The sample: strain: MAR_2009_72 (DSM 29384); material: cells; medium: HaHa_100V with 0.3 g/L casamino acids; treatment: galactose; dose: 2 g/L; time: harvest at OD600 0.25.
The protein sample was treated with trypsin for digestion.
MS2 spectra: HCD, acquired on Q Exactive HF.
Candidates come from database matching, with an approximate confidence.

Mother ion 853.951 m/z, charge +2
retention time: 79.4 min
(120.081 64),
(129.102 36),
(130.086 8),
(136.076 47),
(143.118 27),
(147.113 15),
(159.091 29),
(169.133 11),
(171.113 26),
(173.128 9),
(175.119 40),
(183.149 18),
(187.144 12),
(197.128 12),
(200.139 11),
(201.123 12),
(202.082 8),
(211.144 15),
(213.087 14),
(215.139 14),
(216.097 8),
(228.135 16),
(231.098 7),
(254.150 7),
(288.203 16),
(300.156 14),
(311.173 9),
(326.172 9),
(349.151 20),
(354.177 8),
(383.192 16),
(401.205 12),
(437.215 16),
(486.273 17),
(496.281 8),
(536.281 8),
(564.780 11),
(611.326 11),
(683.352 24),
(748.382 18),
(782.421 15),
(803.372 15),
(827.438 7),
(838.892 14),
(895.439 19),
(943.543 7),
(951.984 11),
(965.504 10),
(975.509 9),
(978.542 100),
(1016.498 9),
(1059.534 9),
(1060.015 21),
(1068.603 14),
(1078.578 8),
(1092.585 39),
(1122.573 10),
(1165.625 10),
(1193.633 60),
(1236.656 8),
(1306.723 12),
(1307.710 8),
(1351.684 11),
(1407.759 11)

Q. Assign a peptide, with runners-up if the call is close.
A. GIETLTNPVVFVFDR
Estimated confidence: 0.90

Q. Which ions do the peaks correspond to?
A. 120.081 F immonium, 143.118 a2, 169.133 int(PV-CO), 171.113 b2, 175.119 y1, 187.144 int(TL-CO), 197.128 int(PV), 213.087 int(ET-H2O), 215.139 int(TL), 216.097 int(TN), 231.098 int(ET), 300.156 b3, 311.173 int(NPV), 383.192 b4-H2O, 401.205 b4, 437.215 y3, 496.281 b5-H2O, 536.281 y4, 683.352 y5, 782.421 y6, 978.542 y8, 1092.585 y9, 1193.633 y10, 1306.723 y11, 1407.759 y12

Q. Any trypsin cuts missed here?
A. None present.

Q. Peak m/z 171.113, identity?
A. The ion b2 accounts for m/z 171.113: the first 2 residues (GI), charge 1+.